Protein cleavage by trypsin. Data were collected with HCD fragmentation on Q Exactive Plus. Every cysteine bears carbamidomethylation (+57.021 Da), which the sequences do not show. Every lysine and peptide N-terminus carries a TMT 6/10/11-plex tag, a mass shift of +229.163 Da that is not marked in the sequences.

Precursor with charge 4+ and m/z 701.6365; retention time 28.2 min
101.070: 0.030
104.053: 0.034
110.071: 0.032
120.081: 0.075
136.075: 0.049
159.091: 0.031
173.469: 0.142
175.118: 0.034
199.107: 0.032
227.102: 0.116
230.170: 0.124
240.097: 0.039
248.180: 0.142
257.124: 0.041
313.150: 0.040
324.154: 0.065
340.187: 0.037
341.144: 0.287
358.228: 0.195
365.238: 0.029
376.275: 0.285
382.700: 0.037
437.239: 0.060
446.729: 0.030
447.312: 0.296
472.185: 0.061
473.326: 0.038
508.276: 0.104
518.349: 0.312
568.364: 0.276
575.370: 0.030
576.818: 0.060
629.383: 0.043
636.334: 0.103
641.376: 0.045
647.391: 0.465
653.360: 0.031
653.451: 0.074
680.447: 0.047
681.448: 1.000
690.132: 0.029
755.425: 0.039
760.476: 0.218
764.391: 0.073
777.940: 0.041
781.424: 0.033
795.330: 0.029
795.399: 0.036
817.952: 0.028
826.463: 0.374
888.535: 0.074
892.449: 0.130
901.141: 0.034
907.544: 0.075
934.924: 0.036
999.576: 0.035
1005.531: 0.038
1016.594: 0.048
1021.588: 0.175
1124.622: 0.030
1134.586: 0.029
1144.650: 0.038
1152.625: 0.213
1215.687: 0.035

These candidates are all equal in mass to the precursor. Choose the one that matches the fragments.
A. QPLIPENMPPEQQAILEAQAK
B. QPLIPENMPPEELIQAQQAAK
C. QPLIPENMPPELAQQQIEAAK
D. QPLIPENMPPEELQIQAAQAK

Best fit: C
Matches among the b and y ions: 12 for A, 11 for B, 17 for C and 11 for D.

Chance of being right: 99%
Matched peaks: 101.070 imm. Q, 104.053 imm. M, 199.107 internal PE-CO, 227.102 internal PE, 230.170 intact tag, 257.124 internal QQ, 324.154 internal PPE, 340.187 internal IPE, 341.144 internal PEN, 358.228 b1, 376.275 y1, 437.239 internal PPEL, 447.312 y2, 472.185 internal PENM, 508.276 internal PPELA, 518.349 y3, 568.364 b3, 629.383 y4-H2O, 636.334 internal PPELAQ, 647.391 y4, 653.451 a4, 681.448 b4, 760.476 y5, 777.940 y12++, 817.952 y13-NH3++, 826.463 y13++, 888.535 y6, 907.544 b6, 1016.594 y7, 1021.588 b7, 1144.650 y8, 1152.625 b8, 1215.687 y9